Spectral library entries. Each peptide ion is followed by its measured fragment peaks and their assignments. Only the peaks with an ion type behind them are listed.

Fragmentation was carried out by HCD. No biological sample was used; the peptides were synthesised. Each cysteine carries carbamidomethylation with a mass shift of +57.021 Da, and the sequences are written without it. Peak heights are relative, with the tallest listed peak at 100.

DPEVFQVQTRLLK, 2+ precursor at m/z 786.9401
729.43=100.0 <y12(2+)>
1132.68=28.3 <y9>
342.13=27.6 <b3>
441.20=16.2 <b4>
778.43=15.5 <prec-NH3(2+)>
985.61=12.9 <y8>
600.80=12.9 <b10(2+)>
758.49=11.3 <y6>
857.56=10.9 <y7>
777.94=7.8 <prec-H2O(2+)>
616.38=7.2 <y10(2+)>
588.27=6.4 <b5>
147.11=6.4 <y1>
657.34=5.7 <b11(2+)>
716.33=5.3 <b6>
1426.77=5.2 <b12>
1231.76=5.1 <y10>
815.39=4.8 <b7>
413.20=4.7 <a4>
630.43=4.7 <y5>
680.90=4.6 <y11(2+)>
1313.68=4.4 <b11>
566.84=3.9 <y9(2+)>
720.92=3.9 <y12-NH3(2+)>
213.09=3.8 <b2>
260.20=3.5 <y2>
373.28=2.7 <y3>
326.17=2.6 <internal-PEV>
129.10=2.6 <y1-H2O>
529.38=2.6 <y4>
227.10=2.5 <internal-PE>
185.09=2.2 <a2>
1360.80=2.1 <y11>
324.12=2.1 <b3-H2O>
1115.66=2.0 <y9-NH3>
720.42=1.8 <y12-H2O(2+)>
943.46=1.7 <b8>
130.09=1.6 <y1-NH3>
968.59=1.5 <y8-NH3>
102.05=1.4 <imm. E>
671.89=1.4 <y11-H2O(2+)>
592.30=1.3 <b10-NH3(2+)>
591.79=1.2 <b10-H2O(2+)>
560.27=1.2 <a5>
423.19=1.2 <b4-H2O>
Match probability: 99%

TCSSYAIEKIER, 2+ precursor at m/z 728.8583
175.12=100.0 <y1>
1195.63=96.2 <y10>
858.50=84.8 <y7>
262.09=53.0 <b2>
787.47=47.4 <y6>
1021.57=45.8 <y8>
674.38=42.7 <y5>
545.34=39.5 <y4>
1108.60=38.5 <y9>
234.09=22.0 <a2>
136.08=15.2 <imm. Y>
240.13=14.2 <internal-EK-H2O>
417.24=13.4 <y3>
418.14=12.7 <b4-H2O>
1178.61=12.4 <y10-NH3>
158.09=11.9 <y1-NH3>
304.16=10.6 <y2>
133.04=10.2 <imm. C(cam)>
409.17=9.6 <internal-SSYA>
371.23=9.3 <internal-IEK>
258.14=8.0 <internal-EK>
349.11=7.8 <b3>
320.13=7.8 <internal-SSY-H2O>
338.14=7.7 <internal-SSY>
657.36=7.4 <y5-NH3>
248.07=7.1 <internal-CS>
678.33=7.0 <y11(2+)>
331.10=6.7 <b3-H2O>
112.09=6.7 <imm. R-NH3>
841.48=6.5 <y7-NH3>
429.75=6.4 <y7(2+)>
243.13=6.2 <internal-IE>
436.15=6.2 <b4>
Match probability: 99%

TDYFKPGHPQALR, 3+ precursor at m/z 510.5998
584.35=100.0 <y5>
438.25=99.8 <y8(2+)>
136.08=93.4 <imm. Y>
875.49=86.8 <y8>
292.68=84.7 <y5(2+)>
502.29=57.7 <y9(2+)>
217.08=47.4 <b2>
175.12=28.2 <y1>
189.09=27.9 <a2>
487.30=25.7 <y4>
657.36=22.7 <y11(2+)>
380.14=20.9 <b3>
359.24=20.6 <y3>
292.14=20.3 <internal-PGH>
276.17=20.2 <internal-FK>
575.83=19.2 <y10(2+)>
361.21=17.4 <y6(2+)>
110.07=15.9 <imm. H>
420.24=14.3 <internal-KPGH>
120.08=13.5 <imm. F>
476.92=12.5 <y12(3+)>
251.10=11.4 <internal-DY-CO>
778.44=10.9 <y7>
946.44=10.1 <b8>
715.37=9.3 <y12(2+) iso1>
714.87=8.4 <y12(2+)>
504.93=8.0 <prec-H2O(3+) iso1>
226.12=8.0 <internal-PQ>
288.20=7.5 <y2>
279.10=7.4 <internal-DY>
504.60=6.0 <prec-H2O(3+)>
Match probability: 99%

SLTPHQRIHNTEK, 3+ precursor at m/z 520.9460
173.13=100.0 <a2>
630.34=44.5 <y10(2+)>
201.12=35.8 <b2>
581.80=31.7 <y9(2+)>
129.10=25.9 <y1-H2O>
110.07=17.4 <imm. H>
573.30=13.5 <y9-NH3(2+)>
235.12=13.2 <internal-PH>
130.09=12.9 <y1-NH3>
681.36=12.6 <y11(2+) iso1>
621.82=12.2 <y10-NH3(2+)>
147.11=11.7 <y1>
680.86=9.4 <y11(2+)>
377.20=8.2 <y3>
302.17=7.9 <b3>
491.24=6.8 <y4>
1025.55=6.3 <y8>
258.14=6.0 <y2-H2O>
504.76=5.8 <y8-NH3(2+)>
180.10=3.3 <y3-H2O(2+)>
Match probability: 99%

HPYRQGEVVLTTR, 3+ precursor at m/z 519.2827
709.89=100.0 <y12(2+)>
110.07=94.7 <imm. H>
175.12=21.8 <y1>
490.30=12.7 <y4>
513.28=11.8 <prec-H2O(3+)>
661.37=11.2 <y11(2+)>
731.35=9.8 <internal-PYRQGE>
589.37=9.8 <y5>
701.39=9.1 <y12-NH3(2+)>
136.08=8.6 <imm. Y>
235.12=7.6 <b2>
377.21=6.8 <y3>
688.44=6.0 <y6>
874.50=5.9 <y8>
158.09=5.7 <y1-NH3>
1002.56=5.1 <y9>
259.14=3.8 <y2-NH3>
276.17=3.8 <y2>
579.84=3.6 <y10(2+)>
434.71=3.1 <b7(2+)>
484.24=2.9 <b8(2+)>
Match probability: 99%

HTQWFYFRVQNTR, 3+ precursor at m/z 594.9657
588.96=100.0 <prec-H2O(3+)>
823.42=36.4 <y12(2+)>
772.89=30.8 <y11(2+)>
110.07=18.9 <imm. H>
239.11=10.5 <b2>
708.86=8.3 <y10(2+)>
814.91=3.6 <y12-H2O(2+) iso1>
175.12=3.0 <y1>
615.82=2.8 <y9(2+)>
120.08=2.8 <imm. F>
814.41=2.6 <y12-H2O(2+)>
136.08=2.2 <imm. Y>
159.09=2.0 <imm. W>
211.12=1.6 <a2>
542.29=1.5 <y8(2+)>
228.13=1.4 <internal-VQ>
Match probability: 99%